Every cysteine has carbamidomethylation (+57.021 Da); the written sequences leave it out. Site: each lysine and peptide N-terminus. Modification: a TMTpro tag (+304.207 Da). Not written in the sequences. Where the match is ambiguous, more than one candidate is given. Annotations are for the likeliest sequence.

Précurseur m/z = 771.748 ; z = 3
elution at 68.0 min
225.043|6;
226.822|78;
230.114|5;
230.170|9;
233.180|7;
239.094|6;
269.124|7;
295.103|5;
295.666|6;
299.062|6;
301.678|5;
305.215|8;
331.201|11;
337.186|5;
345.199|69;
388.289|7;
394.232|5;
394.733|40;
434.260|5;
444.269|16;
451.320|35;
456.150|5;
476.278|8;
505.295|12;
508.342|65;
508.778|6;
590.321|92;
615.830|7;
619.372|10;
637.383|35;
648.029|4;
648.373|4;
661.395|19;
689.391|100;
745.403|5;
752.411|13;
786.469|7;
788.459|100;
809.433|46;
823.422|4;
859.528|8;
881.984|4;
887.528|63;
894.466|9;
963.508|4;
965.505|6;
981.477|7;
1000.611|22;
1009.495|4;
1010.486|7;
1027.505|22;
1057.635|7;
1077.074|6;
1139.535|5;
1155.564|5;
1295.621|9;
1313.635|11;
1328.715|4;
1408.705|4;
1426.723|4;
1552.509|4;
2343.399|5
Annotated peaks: 451.320 -> y1 +K, 508.342 -> y2 +G, 637.383 -> y3 +E, 752.411 -> y4 +D, 809.433 -> y5 +G, 1027.505 -> y6 +W(diox), 1155.564 -> y7 +Q, 1313.635 -> y9 +GT, 1426.723 -> y10 +L, 476.278 -> b2 +GN, 590.321 -> b3 +N, 689.391 -> b4 +V, 788.459 -> b5 +V, 887.528 -> b6 +V, 1000.611 -> b7 +L, 1057.635 -> b8 +G, 619.372 -> y3-18, 1009.495 -> y6-18, 1295.621 -> y9-18, 1408.705 -> y10-18, 661.395 -> a4, 859.528 -> a6, 230.114 -> int. TQ, 305.215 -> whole tag
ID: GNNVVVLGTQW(diox)GDEGK [0.90]
Modified residues: dioxidation on W11
Share of listed intensity explained: 63%
Bonds covered: 14 of 15
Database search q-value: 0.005
Precursor neutral mass: 2312.222 Da
Residues whose order the peaks leave open: G1-N2

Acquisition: Proteins were digested with trypsin. The experiment used Orbitrap Fusion Lumos as its mass spectrometer.